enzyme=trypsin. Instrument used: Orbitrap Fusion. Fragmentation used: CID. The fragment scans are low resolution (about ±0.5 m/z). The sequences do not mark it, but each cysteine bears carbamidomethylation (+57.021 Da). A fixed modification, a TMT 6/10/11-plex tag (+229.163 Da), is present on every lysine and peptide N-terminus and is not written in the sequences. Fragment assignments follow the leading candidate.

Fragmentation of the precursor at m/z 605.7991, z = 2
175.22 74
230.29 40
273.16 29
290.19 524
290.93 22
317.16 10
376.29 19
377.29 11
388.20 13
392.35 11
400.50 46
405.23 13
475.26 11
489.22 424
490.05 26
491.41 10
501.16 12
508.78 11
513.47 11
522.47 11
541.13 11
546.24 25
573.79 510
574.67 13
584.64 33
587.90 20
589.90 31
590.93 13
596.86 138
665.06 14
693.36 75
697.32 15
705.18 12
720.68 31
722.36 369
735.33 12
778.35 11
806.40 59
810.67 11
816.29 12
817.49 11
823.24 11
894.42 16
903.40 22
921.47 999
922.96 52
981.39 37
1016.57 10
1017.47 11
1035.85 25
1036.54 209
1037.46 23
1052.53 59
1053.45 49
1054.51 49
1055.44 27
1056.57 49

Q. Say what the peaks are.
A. 175.22 = y1 +R, 290.19 = y2 +D, 405.23 = y3 +D, 722.36 = y6 +GFL, 489.22 = b3 +SGD, 546.24 = b4 +G, 693.36 = b5 +F, 806.40 = b6 +L, 921.47 = b7 +D, 1036.54 = b8 +D, 273.16 = y2-NH3, 903.40 = b7-H2O, 596.86 = prec-H2O^2, 490.05 = b3 iso1, 1037.46 = b8 iso1

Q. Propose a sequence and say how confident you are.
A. SGDGFLDDR
Chance of being right: 0.99

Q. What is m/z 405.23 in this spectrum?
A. The peak at m/z 405.23 is the ion y3, which here means the last 3 residues (DDR), charge 1+.

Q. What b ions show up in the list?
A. b3, b4, b5, b6, b7 and b8.